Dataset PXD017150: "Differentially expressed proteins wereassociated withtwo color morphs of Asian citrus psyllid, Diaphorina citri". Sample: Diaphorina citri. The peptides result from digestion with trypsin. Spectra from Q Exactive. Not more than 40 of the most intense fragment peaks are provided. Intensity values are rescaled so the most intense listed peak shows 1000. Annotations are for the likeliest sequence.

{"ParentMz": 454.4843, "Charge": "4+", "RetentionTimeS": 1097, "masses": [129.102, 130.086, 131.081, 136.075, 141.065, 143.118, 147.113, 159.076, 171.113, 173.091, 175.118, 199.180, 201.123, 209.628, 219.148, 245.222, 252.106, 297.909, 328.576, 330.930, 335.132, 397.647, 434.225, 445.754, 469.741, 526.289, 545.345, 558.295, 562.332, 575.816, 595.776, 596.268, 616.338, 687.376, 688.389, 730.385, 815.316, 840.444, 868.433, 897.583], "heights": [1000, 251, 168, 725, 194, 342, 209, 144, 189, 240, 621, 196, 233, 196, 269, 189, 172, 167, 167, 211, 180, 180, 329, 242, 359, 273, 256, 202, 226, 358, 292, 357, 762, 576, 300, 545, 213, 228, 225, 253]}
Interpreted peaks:
175.118	y1 +R
616.338	y5
730.385	y6 +N
434.225	y7++ +H
469.741	y8++ +A
526.289	y9++ +I
575.816	y10++ +V
159.076	b2 +AS
141.065	b2-H2O
131.081	a2
335.132	internal-GNY
136.075	imm(Y)
ID: ASGNYATVIAHNPDTKR
Certainty: high
Runners-up: -
Chemical formula: C77H123N25O26; Error: +0.5 ppm; Intensity explained: 38%; Cleavages seen: 8 of 16; Source protein: Large ribosomal subunit protein uL2 (LOC103514987, A0A1S3DB40); Location: 129-145; Taxon: Diaphorina citri; Residues whose order the peaks leave open: A1-S2, G3-T7, P13-K16